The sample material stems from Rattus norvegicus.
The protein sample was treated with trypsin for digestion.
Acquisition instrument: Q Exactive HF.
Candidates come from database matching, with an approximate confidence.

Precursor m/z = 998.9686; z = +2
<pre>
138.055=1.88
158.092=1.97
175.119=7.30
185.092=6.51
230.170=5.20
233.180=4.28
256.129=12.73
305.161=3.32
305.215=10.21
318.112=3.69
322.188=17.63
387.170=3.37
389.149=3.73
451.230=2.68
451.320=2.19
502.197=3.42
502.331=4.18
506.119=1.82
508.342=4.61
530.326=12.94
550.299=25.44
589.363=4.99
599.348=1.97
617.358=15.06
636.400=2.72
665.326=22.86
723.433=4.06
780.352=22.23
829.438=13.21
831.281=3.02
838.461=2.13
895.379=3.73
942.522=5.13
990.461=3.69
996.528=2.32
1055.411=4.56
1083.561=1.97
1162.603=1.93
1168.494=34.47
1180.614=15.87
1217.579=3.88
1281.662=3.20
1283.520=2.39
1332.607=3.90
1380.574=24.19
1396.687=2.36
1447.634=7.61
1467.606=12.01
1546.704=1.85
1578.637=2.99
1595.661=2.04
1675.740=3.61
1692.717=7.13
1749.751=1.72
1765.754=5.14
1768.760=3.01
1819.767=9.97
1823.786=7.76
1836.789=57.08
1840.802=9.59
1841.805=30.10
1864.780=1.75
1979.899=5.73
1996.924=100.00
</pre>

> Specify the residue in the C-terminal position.
R (arginine).

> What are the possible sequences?
(tmtpro)-PQSPDLC(cam)DDDVEFR (prob. 0.99)

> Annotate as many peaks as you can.
158.092 is y1-17; 175.119 is y1; 185.092 is int SP; 305.161 is y2-17; 305.215 is cleaved tag; 322.188 is y2; 389.149 is int DLC(cam); 451.230 is y3; 502.331 is a2; 506.119 is int C(cam)DDD; 530.326 is b2; 550.299 is y4; 589.363 is a3; 599.348 is b3-18; 617.358 is b3; 665.326 is y5; 780.352 is y6; 829.438 is b5; 895.379 is y7; 942.522 is b6; 990.461 is parent-17^2+; 1055.411 is y8; 1168.494 is y9; 1217.579 is b8; 1283.520 is y10; 1332.607 is b9; 1380.574 is y11; 1447.634 is b10; 1467.606 is y12; 1546.704 is b11; 1578.637 is y13-17; 1595.661 is y13; 1675.740 is b12; 1996.924 is parent

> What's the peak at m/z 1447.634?
Peak m/z 1447.634 -> b10: the first 10 residues (PQSPDLCDDD), charge 1+.

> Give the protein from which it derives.
Septin-4 (Septin4, A0A096MJN4), residues 47 to 60.

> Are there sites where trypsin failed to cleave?
Missed sites: 0.

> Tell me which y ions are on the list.
y1, y2, y3, y4, y5, y6, y7, y8, y9, y10, y11, y12 and y13.